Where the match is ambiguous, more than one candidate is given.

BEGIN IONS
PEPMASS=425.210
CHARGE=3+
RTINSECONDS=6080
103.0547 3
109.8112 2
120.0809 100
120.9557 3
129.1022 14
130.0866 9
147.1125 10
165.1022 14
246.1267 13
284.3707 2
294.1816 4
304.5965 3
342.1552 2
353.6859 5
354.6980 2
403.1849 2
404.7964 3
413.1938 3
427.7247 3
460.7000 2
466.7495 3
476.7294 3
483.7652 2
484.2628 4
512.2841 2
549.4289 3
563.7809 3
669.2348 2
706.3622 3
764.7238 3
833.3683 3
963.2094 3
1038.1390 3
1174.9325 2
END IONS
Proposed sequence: FC(+57.02)LFH(+57.02)AFFK (probable)
Molecular formula: C64H84N14O12S; Calculated monoisotopic mass: 1272.6114 Da; Protein match: Myb-binding protein 1A (Mybbp1a, Q7TPV4); Location: 476-484; Taxon: Mus musculus; Measured neutral mass: 1272.608 Da; Residues the ladder does not order: L3-F4
Peak annotations:
120.0809 Imm-F
129.1022 y1-H2O
130.0866 y1-NH3
147.1125 y1
294.1816 y2
342.1552 int. FH(+57.02)
353.6859 y5^2+
403.1849 b3-H2O
413.1938 int. FH(+57.02)A
483.7652 y7^2+
512.2841 y4
563.7809 y8^2+
706.3622 y5
833.3683 b6

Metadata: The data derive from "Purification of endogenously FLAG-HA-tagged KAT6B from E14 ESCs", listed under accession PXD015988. Source species: Mus musculus. Digestion was done with trypsin. Run on Orbitrap Fusion Lumos, fragmented with HCD.